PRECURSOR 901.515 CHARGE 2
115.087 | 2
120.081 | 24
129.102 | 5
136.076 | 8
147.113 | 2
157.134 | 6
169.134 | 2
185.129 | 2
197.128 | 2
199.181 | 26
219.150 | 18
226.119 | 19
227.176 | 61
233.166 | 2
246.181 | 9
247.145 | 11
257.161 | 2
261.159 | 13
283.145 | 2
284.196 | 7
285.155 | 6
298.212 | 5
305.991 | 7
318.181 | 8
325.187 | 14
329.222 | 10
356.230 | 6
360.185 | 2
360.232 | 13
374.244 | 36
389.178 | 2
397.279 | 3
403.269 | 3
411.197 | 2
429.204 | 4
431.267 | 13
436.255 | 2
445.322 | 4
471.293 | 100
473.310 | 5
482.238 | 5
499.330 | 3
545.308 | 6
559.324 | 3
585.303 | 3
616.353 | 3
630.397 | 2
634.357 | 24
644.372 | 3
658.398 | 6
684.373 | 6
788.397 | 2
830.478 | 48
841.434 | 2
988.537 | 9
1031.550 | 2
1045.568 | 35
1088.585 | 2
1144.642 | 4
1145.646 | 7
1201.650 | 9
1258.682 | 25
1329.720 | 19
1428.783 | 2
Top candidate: ILFVAGGVGSAPVYPQVK
Posterior probability: 99%
PTMs: none; Monoisotopic mass: 1801.0138 Da; Backbone bonds with an ion: 14 of 17; Protein: Ferredoxin--NADP(+) reductase subunit alpha (CD630_15360, Q18C55); Species: Clostridioides difficile; Measured neutral mass: 1801.015 Da; Residues the ladder does not order: S10-A11, P12-V13
Identified fragments: 147.113 [y1+]; 246.181 [y2+]; 471.293 [y4+]; 634.357 [y5+]; 830.478 [y7+]; 988.537 [y9+]; 1045.568 [y10+]; 1144.642 [y11+]; 1201.650 [y12+]; 1258.682 [y13+]; 1329.720 [y14+]; 227.176 [b2+]; 374.244 [b3+]; 473.310 [b4+]; 658.398 [b7+]; 1428.783 [b15+]; 129.102 [y1-H2O+]; 356.230 [b3-H2O+]; 199.181 [a2+]; 630.397 [a7+]; 169.134 [internal-PV-CO]; 197.128 [internal-PV]; 219.150 [internal-FV-CO]; 226.119 [internal-PQ]; 233.166 [internal-LF-CO]; 247.145 [internal-FV]; 261.159 [internal-LF]; 285.155 [internal-VAGG]; 318.181 [internal-FVA]; 325.187 [internal-PQV]; 360.232 [internal-LFV]; 431.267 [internal-LFVA]; 585.303 [internal-PVYPQ]; 684.373 [internal-PVYPQV]; 120.081 [imm(F)]; 136.076 [imm(Y)]

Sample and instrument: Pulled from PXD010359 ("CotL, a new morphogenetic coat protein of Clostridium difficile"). Derived from Clostridioides difficile 630. Sample conditions: strain: 630; material: spores; extract: total spore proteins, urea 8 M. Digestion of the proteins employed trypsin. Instrument = Q Exactive HF; fragmentation = HCD.